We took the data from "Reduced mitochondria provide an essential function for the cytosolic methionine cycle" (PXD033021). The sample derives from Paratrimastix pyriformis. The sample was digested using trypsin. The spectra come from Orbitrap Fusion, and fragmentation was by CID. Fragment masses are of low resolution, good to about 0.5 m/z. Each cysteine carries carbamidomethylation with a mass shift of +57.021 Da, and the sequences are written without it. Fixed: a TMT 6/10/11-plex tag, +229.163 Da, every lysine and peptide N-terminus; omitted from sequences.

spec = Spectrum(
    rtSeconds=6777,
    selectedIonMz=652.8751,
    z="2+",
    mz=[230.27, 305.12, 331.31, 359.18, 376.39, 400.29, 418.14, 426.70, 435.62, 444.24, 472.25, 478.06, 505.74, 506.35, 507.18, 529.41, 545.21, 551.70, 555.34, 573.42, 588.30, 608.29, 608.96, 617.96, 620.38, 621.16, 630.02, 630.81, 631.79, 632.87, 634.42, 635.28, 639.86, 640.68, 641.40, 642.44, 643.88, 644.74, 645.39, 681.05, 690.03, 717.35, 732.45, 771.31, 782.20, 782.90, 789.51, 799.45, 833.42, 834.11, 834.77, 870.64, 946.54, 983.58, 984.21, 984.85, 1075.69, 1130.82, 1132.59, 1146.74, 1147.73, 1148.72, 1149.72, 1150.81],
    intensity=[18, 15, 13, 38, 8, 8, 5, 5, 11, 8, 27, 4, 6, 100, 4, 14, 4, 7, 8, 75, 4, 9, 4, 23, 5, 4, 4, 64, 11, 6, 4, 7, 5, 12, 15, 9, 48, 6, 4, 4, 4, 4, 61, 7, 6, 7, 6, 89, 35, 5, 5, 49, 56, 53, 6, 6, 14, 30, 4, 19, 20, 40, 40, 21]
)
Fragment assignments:
506.35	y4
635.28	y5 +E
732.45	y6 +P
833.42	y7 +T
946.54	y8 +L
359.18	b1 +E
472.25	b2 +L
573.42	b3 +T
799.45	b5 +PE
870.64	b6 +A
983.58	b7 +L
305.12	y2-NH3
555.34	b3-H2O
331.31	a1
444.24	a2
643.88	prec-H2O++
507.18	y4 iso1
Assignment: ELTPEALFR - 99%
Calculated monoisotopic mass: 1303.7339 Da; Precursor mass error: +1.3 ppm; Cleavages seen: 7 of 8; Observed mass: 1303.736 Da